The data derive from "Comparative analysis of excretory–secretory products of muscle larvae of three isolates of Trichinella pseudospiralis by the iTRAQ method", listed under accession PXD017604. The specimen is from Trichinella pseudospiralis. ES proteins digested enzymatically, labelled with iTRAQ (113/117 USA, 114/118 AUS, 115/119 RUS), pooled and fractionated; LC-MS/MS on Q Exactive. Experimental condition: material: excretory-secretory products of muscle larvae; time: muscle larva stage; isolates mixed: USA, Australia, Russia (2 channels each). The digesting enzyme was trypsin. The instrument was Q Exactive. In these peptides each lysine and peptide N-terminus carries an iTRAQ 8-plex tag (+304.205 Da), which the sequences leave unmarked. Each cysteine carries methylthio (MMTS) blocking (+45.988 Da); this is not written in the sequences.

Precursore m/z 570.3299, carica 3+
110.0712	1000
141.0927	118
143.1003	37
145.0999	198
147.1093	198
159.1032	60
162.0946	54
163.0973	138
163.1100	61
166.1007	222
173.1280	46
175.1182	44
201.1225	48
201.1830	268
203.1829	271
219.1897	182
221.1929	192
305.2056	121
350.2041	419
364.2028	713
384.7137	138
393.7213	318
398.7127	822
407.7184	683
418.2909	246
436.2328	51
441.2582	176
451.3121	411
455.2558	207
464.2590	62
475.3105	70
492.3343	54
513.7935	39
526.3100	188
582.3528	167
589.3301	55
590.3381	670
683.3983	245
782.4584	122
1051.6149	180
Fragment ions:
y1 +K 451.3121
y2 +M 582.3528
y3 +T 683.3983
y4 +V 782.4584
b1 +I 418.2909
b2 +G 475.3105
b3 +D 590.3381
b4^2+ +H 364.2028
b5^2+ +S 407.7184
b6^2+ +L 464.2590
b7^2+ +V 513.7935
b5-H2O^2+ 398.7127
b6-H2O^2+ 455.2558
internal SL-CO 173.1280
internal SL 201.1225
imm. H 110.0712
Proposed peptide: IGDHSLVTMK
How sure: very high
Elemental formula: C61[13C]14H129N19[15N]2O21S | Theoretical neutral mass: 1707.9803 Da | Cleavages seen: 9 of 9